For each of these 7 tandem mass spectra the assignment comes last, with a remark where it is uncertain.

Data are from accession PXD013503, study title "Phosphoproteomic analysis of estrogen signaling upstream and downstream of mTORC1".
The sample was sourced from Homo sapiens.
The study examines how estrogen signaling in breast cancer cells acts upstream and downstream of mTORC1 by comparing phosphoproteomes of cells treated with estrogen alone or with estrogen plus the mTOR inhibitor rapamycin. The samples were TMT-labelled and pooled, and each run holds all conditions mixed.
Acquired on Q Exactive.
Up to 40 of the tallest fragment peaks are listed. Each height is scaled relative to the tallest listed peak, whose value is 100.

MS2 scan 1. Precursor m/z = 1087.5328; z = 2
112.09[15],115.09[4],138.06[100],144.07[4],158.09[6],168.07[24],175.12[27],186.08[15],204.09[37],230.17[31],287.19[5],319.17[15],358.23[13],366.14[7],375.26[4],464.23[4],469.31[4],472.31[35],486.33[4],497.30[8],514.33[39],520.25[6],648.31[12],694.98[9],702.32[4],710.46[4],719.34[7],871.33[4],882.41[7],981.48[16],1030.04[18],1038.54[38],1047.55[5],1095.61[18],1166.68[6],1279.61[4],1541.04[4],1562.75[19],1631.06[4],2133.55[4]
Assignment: (tmt)-GARPVSSAAS(ph)VYAGAGGSGSR (confidence 0.75); else (tmt)-GARPVSS(ph)AASVYAGAGGSGSR (confidence 0.20)
Observed mass: 2173.051 Da
Assignments under the best match: y1 (175.12), y3 (319.17), y6 (520.25), y8 (648.31), y9 (719.34), y10 (882.41), y11 (981.48), b1 (287.19), b2 (358.23), b3 (514.33), b5 (710.46), y1-NH3 (158.09), y9-NH3 (702.32), y15-H3PO4 (1279.61), y18-H3PO4 (1562.75), b3-NH3 (497.30), b10-H3PO4 (1095.61), a3 (486.33), precursor-H3PO4++ (1038.54), immonium R-NH3 (112.09), whole tag (230.17)

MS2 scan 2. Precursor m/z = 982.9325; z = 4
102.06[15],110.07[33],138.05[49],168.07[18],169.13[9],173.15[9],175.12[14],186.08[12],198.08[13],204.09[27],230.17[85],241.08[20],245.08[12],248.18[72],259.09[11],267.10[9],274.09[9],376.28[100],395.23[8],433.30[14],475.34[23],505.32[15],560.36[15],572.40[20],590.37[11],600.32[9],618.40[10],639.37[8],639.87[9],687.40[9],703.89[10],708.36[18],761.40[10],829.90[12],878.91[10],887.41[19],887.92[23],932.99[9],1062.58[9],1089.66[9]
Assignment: unknown
Observed mass: 3927.701 Da

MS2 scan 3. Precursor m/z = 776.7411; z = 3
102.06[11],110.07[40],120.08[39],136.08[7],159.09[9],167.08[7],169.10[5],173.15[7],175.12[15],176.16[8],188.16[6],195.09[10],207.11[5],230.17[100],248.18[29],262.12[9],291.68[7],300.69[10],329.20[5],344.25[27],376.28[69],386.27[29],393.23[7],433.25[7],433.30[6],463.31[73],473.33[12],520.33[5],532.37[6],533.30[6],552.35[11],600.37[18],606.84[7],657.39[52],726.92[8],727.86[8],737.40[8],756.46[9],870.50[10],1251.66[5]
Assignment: (tmt)-RPS(ph)QNAISFFNVGHSK(tmt) with an M+1 precursor (confidence 0.98)
Modifications: a TMT 6/10/11-plex tag on the N-terminus, phosphorylation on S3 and a TMT 6/10/11-plex tag on K16 | Bond coverage: 8 of 15 | Observed mass: 2327.201 Da (M+1 peak)
Assignments: y1 (376.28), y2 (463.31), y3 (600.37), y3++ (300.69), y4 (657.39), y4++ (329.20), y5 (756.46), y6 (870.50), y9 (1251.66), b1 (386.27), y3-H2O++ (291.68), b3-H3PO4 (552.35), b6-H3PO4++ (433.25), b8-H3PO4++ (533.30), b9-H3PO4++ (606.84), b11-H3PO4++ (737.40), internal GH (195.09), internal FN (262.12), immonium H (110.07), immonium F (120.08), whole tag (230.17)

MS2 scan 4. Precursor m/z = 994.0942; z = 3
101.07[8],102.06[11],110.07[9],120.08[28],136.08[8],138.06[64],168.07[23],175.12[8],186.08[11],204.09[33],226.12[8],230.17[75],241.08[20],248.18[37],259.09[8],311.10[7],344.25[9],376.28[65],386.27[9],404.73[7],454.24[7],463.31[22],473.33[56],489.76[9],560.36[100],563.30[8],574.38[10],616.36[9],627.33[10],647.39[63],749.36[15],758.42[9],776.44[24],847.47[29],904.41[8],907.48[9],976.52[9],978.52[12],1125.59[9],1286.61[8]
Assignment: no peptide assigned
Observed mass: 2979.261 Da

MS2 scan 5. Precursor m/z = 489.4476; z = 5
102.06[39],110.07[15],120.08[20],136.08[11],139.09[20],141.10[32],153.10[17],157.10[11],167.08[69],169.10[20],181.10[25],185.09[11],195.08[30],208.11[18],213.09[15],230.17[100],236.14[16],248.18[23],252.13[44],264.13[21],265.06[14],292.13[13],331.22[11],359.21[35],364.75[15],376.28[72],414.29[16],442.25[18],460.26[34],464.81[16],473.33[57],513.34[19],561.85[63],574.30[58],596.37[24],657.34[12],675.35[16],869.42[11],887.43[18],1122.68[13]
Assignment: not identified
Observed mass: 2442.202 Da

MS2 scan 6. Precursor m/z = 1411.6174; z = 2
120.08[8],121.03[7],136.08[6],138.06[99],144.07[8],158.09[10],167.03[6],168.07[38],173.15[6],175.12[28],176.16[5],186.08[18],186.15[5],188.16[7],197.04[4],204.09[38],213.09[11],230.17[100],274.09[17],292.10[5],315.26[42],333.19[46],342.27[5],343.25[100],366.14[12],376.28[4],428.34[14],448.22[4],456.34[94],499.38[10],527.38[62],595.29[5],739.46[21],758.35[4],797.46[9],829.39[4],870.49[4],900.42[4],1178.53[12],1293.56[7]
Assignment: (tmt)-LLAPDMFTES(ph)DDMFAAYFDSAR (confidence 0.55); else (tmt)-LLAPDMFT(ph)ESDDMFAAYFDSAR (confidence 0.45)
Observed mass: 2821.220 Da
Assignments under the best match: y1 (175.12), y3 (333.19), y4 (448.22), y5 (595.29), y6 (758.35), y7 (829.39), y8 (900.42), y10 (1178.53), y11 (1293.56), b1 (343.25), b2 (456.34), b3 (527.38), b5 (739.46), b6 (870.49), y1-NH3 (158.09), a1 (315.26), a2 (428.34), a3 (499.38), internal PD (213.09), immonium F (120.08), immonium Y (136.08), whole tag (230.17)

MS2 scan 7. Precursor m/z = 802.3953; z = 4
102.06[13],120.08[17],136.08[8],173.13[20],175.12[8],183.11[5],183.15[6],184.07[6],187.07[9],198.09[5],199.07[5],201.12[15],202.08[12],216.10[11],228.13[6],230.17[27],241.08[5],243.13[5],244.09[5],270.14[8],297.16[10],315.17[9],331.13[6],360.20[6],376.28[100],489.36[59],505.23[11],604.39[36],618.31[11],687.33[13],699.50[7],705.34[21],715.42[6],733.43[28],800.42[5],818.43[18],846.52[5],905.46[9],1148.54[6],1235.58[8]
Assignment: not identified
Observed mass: 3205.552 Da